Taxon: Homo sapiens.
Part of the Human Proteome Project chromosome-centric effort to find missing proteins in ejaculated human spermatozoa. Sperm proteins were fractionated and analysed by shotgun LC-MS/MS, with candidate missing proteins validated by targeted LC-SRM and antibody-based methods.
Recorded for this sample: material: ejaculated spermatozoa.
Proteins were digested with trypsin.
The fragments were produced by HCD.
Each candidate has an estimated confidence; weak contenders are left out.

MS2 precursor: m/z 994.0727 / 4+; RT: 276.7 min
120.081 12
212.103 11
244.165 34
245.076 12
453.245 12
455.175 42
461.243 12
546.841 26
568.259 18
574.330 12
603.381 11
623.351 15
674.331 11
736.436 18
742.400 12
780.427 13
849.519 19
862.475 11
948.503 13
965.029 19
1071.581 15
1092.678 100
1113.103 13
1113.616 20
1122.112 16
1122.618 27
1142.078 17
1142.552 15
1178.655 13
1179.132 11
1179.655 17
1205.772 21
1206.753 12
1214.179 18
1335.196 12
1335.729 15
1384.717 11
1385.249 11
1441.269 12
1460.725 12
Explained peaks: 244.165 = y2 +PK, 1092.678 = y10, 546.841 = y10²⁺, 1205.772 = y11 +L, 603.381 = y11²⁺, 674.331 = b11²⁺, 1460.725 = b12 +L, 965.029 = b16²⁺, 1071.581 = b19²⁺ +GGV, 1122.112 = b20²⁺ +T, 1178.655 = b21²⁺ +I, 1214.179 = b22²⁺ +A, 1335.196 = b25²⁺ +QGG, 1113.103 = b20-H2O²⁺, 1113.616 = b20-NH3²⁺, 212.103 = internal PN, 245.076 = internal DE, 453.245 = internal PNIQ, 623.351 = internal PNIQAV, 1122.618 = b20²⁺ iso1
Assignment: [Acetyl]-HLQLAVRNDEELNKLLGGVTIAQGGVLPNIQAVLLPK, 90%
Calculated mass: 3972.2524 Da | Precursor mass error: +2.3 ppm | Protein: Histone H2A type 2-B (H2AC21, Q8IUE6) | Location: 83-119 | Precursor neutral mass: 3972.262 Da | Order not shown by the fragments: H1-E11, N13-L16, G17-V19, Q23-G25, P28-L35, P36-K37